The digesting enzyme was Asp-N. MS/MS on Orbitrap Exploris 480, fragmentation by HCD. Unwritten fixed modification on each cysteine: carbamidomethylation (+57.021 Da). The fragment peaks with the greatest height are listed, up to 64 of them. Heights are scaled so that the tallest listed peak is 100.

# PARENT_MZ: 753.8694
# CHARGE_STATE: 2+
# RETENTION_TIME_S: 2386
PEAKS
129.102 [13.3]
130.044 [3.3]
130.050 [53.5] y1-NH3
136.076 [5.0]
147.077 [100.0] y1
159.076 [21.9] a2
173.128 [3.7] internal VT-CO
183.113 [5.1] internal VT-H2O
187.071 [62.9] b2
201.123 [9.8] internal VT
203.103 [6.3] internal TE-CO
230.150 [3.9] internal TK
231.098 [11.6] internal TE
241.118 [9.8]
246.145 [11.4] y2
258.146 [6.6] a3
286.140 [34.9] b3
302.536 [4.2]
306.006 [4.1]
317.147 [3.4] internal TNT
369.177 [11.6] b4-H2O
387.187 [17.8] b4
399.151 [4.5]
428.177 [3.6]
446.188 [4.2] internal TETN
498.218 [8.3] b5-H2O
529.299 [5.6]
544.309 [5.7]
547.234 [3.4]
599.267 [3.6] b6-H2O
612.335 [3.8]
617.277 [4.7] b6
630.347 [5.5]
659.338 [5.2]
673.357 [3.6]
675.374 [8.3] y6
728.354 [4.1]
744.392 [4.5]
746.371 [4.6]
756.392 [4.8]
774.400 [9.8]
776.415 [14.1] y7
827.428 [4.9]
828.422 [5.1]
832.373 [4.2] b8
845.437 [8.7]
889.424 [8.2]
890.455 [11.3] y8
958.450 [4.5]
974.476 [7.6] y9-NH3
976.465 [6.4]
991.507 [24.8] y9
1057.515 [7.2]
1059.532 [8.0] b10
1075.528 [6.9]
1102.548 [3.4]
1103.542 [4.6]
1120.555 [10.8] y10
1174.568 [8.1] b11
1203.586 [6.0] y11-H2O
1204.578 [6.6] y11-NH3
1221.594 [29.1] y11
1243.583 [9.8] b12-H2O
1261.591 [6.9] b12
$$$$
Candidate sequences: {"DAVTETNTKVDSVQ": 0.99}
Modifications: none
Calculated monoisotopic mass: 1505.7209 Da
Precursor mass error: +2.2 ppm
Matched intensity: 76%
Bond coverage: 11 of 13
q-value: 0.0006
Neutral mass: 1505.724 Da